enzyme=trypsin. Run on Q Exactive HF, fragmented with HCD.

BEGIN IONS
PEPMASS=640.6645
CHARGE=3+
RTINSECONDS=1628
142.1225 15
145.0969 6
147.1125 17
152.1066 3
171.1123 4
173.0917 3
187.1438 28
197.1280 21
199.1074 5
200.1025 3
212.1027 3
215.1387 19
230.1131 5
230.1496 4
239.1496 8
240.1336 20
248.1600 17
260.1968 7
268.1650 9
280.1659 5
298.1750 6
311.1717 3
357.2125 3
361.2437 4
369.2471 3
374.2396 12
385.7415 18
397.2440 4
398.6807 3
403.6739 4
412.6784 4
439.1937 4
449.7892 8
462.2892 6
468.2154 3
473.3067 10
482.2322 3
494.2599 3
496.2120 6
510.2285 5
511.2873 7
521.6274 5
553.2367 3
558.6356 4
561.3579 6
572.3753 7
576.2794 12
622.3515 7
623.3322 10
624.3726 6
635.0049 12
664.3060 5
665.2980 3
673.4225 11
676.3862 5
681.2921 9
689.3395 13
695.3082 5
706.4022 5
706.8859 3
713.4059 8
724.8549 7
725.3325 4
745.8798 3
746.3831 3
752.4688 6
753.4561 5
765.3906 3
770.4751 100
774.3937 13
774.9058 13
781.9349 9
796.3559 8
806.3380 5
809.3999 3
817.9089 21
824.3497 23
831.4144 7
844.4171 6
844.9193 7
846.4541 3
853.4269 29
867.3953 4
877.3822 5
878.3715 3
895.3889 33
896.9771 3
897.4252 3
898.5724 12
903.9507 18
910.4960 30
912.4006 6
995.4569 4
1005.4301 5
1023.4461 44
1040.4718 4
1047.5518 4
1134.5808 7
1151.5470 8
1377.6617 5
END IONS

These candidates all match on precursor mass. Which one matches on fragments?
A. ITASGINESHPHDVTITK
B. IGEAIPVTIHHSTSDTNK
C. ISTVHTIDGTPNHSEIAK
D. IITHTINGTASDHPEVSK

A, sequence ITASGINESHPHDVTITK. Totals of matched b and y ions: 17 for A, 4 for B, 2 for C and 2 for D.

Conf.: 99%
Identified fragments: y1 = 147.11 | a2 = 187.14 | b2-H2O = 197.13 | b2 = 215.14 | y2-H2O = 230.15 | y2 = 248.16 | b3-H2O = 268.17 | y3 = 361.24 | y4 = 462.29 | y5 = 561.36 | y6 = 676.39 | y12(2+) = 689.34 | y13(2+) = 745.88 | y13(2+) isotope = 746.38 | y14-H2O(2+) = 765.39 | y14(2+) = 774.39 | y15-NH3(2+) = 809.40 | y15(2+) = 817.91 | y16-H2O(2+) = 844.42 | y16-NH3(2+) = 844.92 | y16(2+) = 853.43 | y17(2+) = 903.95 | y8 = 910.50 | y9 = 1047.55 | y10 = 1134.58 | y12 = 1377.66